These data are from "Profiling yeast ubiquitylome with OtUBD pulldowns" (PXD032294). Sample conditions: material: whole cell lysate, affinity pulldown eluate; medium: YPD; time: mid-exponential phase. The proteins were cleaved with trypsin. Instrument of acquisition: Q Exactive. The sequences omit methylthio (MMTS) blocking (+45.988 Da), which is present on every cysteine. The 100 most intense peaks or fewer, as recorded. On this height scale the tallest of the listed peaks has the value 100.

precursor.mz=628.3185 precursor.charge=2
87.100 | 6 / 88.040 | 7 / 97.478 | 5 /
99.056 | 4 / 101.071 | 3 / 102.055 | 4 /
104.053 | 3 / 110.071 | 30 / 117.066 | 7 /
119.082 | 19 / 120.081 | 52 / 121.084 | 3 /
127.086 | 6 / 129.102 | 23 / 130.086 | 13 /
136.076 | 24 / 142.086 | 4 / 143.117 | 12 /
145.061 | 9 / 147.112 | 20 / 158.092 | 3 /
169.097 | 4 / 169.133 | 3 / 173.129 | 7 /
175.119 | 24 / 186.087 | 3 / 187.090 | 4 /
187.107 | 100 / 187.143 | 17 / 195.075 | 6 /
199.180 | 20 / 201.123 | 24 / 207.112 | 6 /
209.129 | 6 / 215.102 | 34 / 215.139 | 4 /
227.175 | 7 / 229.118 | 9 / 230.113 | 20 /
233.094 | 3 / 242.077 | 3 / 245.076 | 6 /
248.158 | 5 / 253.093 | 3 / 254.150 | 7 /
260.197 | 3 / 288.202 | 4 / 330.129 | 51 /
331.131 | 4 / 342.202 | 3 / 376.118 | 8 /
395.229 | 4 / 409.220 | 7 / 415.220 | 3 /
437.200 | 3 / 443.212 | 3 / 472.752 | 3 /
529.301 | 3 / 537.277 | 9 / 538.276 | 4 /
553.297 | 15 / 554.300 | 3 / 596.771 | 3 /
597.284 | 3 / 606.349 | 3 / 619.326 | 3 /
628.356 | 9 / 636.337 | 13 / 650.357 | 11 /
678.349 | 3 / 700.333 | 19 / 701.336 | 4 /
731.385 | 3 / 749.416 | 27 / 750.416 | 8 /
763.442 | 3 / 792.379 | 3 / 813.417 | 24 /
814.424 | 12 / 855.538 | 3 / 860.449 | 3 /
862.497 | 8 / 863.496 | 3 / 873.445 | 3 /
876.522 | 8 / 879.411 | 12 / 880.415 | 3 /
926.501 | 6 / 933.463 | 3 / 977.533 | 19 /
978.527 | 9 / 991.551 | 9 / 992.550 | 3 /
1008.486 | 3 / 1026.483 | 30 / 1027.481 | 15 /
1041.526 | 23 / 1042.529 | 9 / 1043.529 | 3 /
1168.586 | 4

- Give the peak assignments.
  147.112 (y1), 248.158 (y2), 395.229 (y3), 553.297 (y5), 700.333 (y6), 813.417 (y7), 926.501 (y8), 1041.526 (y9), 215.102 (b2), 330.129 (b3), 443.212 (b4), 129.102 (y1-H2O), 130.086 (y1-NH3), 636.337 (y6-CH4SO), 749.416 (y7-CH4SO), 862.497 (y8-CH4SO), 977.533 (y9-CH4SO), 88.040 (a1), 187.107 (a2), 415.220 (a4), 342.202 (int DIL), 104.053 (M immonium), 120.081 (F immonium), 121.084 (F immonium M+1), 331.131 (b3 M+1), 554.300 (y5 M+1), 701.336 (y6 M+1), 750.416 (y7-CH4SO M+1), 814.424 (y7 M+1), 863.496 (y8-CH4SO M+1), 1042.529 (y9 M+1), 1043.529 (y9 M+2)

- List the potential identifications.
    DVDILM[Oxidation]GTFTK (secure, 99%)

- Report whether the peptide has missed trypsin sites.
  Zero missed sites.